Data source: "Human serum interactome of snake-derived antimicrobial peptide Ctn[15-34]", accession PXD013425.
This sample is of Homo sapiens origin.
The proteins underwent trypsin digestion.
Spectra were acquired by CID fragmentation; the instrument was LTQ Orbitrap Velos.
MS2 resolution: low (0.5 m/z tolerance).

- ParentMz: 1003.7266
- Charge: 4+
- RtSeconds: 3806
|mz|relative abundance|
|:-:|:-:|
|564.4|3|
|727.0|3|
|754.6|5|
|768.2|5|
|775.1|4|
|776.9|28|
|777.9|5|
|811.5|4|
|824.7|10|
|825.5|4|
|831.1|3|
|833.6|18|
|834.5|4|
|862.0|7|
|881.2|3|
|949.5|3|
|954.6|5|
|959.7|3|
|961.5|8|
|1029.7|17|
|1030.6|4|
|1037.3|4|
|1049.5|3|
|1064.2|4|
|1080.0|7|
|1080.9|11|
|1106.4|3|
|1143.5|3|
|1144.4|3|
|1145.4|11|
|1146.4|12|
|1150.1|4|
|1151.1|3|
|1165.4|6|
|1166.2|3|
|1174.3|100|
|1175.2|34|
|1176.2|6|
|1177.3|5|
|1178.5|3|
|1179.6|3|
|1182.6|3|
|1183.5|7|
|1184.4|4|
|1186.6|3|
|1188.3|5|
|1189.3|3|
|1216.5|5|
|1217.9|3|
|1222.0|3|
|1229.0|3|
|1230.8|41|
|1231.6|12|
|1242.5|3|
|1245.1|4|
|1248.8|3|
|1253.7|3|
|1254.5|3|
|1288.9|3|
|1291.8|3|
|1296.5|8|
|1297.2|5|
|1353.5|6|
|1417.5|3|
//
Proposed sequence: HLIVTPS[+27.9949]GC[+57.0215]GEQNMIGMTPTVIAVHYLDETEQWEK
Match confidence: 40%
Competing matches: [+27.9949]-HLIVTPSGC[+57.0215]GEQNMIGMTPTVIAVHYLDETEQWEK, probability 10%
The fragments leave the site open.
Assignments (best match):
m/z 949.5: y7
m/z 1029.7: y17++
m/z 1145.4: y19++
m/z 1174.3: y20++
m/z 1230.8: y21++
m/z 1353.5: y23++
m/z 1417.5: y24++
m/z 564.4: b5
m/z 833.6: b8
m/z 1179.6: b11
m/z 776.9: b14++
m/z 824.7: y13++ or b15-H2O++
m/z 834.5: b8 M+1